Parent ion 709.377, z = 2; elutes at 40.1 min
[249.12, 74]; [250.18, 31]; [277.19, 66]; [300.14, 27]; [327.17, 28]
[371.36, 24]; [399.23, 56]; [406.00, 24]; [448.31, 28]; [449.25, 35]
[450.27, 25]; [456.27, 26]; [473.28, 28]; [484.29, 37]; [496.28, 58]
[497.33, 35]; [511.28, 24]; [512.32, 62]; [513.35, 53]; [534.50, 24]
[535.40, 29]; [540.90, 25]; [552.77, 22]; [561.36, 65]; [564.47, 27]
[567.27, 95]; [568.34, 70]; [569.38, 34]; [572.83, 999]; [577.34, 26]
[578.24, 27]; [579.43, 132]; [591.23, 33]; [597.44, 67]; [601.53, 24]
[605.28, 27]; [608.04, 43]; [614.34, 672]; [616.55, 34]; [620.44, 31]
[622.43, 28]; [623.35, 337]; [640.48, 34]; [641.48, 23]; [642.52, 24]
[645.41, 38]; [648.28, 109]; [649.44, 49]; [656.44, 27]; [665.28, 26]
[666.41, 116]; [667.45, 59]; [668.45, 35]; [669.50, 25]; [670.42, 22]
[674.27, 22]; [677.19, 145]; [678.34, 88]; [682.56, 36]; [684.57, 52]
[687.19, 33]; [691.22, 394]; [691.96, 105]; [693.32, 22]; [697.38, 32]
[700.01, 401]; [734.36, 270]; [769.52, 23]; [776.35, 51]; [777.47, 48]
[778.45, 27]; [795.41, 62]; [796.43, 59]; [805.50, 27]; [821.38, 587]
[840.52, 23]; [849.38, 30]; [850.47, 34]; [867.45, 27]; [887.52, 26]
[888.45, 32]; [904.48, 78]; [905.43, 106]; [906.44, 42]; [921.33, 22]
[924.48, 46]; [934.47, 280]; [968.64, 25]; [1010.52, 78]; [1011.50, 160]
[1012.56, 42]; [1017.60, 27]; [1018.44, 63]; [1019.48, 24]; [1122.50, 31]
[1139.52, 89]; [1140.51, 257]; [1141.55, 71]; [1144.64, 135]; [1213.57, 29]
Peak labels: y4 = 473.28, b5 = 484.29, y11^2+ = 572.83, b6-18 = 579.43, b6 = 597.44, y12-18^2+ = 614.34, y5 = 620.44, y12^2+ = 623.35, b7-18 = 666.41, b7-18 iso1 = 667.45, y6 = 677.19, parent-18^2+ = 700.01, y7 = 734.36, y8 = 821.38, y9 = 934.47, y11 = 1144.64
Candidate: ATTPIISGGM[+15.9949]NALR (prob. 99%)
Calculated mass: 1416.7395 Da | Matched intensity: 51% | Backbone bonds with an ion: 8 of 13 | Order not fixed by the main ion series: A1-T2, P4-I5, N11-R14

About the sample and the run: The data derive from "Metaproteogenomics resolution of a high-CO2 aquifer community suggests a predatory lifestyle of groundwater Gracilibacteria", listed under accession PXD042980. Cleavage enzyme: trypsin. Which instrument and fragmentation? LTQ Orbitrap Elite and CID. MS2 resolution: low (0.5 m/z tolerance).